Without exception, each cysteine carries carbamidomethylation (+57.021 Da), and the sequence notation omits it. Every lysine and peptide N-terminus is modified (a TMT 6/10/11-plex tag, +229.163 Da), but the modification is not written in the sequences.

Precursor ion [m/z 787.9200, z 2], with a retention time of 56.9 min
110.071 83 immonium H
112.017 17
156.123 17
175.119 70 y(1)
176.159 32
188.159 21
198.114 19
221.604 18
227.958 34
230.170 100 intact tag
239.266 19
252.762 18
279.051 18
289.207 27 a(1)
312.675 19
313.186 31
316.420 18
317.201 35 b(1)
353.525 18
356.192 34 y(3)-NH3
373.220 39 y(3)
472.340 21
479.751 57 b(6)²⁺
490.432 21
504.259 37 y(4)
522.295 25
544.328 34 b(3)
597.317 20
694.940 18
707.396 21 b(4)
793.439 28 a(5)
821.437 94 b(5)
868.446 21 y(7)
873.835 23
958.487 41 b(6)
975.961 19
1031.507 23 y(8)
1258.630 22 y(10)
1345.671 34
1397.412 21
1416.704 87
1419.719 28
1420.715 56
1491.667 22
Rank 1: SLNYNHLMPTR, very high, 99%
Calculated monoisotopic mass: 1573.8238 Da
Matched intensity: 53%
Bond coverage: 8 of 10
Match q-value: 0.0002
Neutral mass: 1573.825 Da
Order not shown by the fragments: L2-N3, P9-T10

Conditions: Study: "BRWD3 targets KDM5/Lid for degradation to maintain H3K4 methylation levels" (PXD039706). Taxonomy: Drosophila melanogaster. 18-24 h embryos lysed in NP40 buffer; anti-HA magnetic bead IP; methanol/chloroform precipitation, trypsin digestion, TMT10plex labelling, pooled; MudPIT (C18/SCX) nanoLC-MS/MS with data-dependent HCD on Orbitrap. Sample conditions: material: embryos; time: 18-24 h after egg laying; extract: anti-HA immunoprecipitation; mixed conditions: BRWD3-HA IP and Oregon-R control IP, 3 replicates each. Proteins were subjected to digestion with trypsin. Instrument and fragmentation method: Orbitrap Fusion, HCD.